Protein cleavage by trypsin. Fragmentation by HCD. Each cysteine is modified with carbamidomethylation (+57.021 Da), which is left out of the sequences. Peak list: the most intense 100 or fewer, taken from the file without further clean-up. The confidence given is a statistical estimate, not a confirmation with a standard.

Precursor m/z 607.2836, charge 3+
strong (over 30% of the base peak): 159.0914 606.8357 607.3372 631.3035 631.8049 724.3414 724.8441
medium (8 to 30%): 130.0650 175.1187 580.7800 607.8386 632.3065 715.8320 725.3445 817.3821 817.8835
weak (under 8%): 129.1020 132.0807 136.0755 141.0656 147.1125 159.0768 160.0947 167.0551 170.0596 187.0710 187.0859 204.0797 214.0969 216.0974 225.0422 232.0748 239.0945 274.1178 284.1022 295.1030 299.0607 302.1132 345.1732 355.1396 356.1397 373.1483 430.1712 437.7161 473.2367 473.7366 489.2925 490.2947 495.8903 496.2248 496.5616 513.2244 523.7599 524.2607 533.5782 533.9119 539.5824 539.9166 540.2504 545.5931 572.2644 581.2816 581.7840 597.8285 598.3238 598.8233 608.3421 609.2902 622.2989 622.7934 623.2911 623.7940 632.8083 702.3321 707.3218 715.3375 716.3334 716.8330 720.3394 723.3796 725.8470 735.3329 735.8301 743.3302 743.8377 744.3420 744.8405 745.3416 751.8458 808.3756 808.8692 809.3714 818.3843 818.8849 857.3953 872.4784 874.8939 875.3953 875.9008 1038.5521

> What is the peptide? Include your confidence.
#1 ADWWTNTAHYNRER, probability 99%

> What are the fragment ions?
ion	m/z
y1	175.1187
y6^2+	437.7161
y7^2+	473.2367
y8^2+	523.7599
y9^2+	580.7800
y10^2+	631.3035
y11^2+	724.3414
y12^2+	817.3821
y13^2+	874.8939
b2	187.0710
b3	373.1483
y5-NH3	720.3394
y6-NH3	857.3953
y9-NH3^2+	572.2644
y10-H2O^2+	622.2989
y10-NH3^2+	622.7934
y11-H2O^2+	715.3375
y11-NH3^2+	715.8320
y12-H2O^2+	808.3756
y12-NH3^2+	808.8692
b3-H2O	355.1396
a2	159.0768
int TN	216.0974
int DW-CO	274.1178
int DW	302.1132
immonium Y	136.0755
immonium W	159.0914
immonium W M+1	160.0947
b3-H2O M+1	356.1397
y7^2+ M+1	473.7366
y8^2+ M+1	524.2607
y9^2+ M+1	581.2816
y9^2+ M+2	581.7840
y10-NH3^2+ M+1	623.2911
y10-NH3^2+ M+2	623.7940
y10^2+ M+1	631.8049
y10^2+ M+2	632.3065
y10^2+ M+3	632.8083
y11-NH3^2+ M+1	716.3334
y11-NH3^2+ M+2	716.8330
y11^2+ M+1	724.8441
y11^2+ M+2	725.3445
y11^2+ M+3	725.8470
y12-NH3^2+ M+1	809.3714
y12^2+ M+1	817.8835
y12^2+ M+2	818.3843
y12^2+ M+3	818.8849
y13^2+ M+1	875.3953
y13^2+ M+2	875.9008

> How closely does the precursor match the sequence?
The theoretical m/z is 607.2802, which gives an error of +5.7 ppm.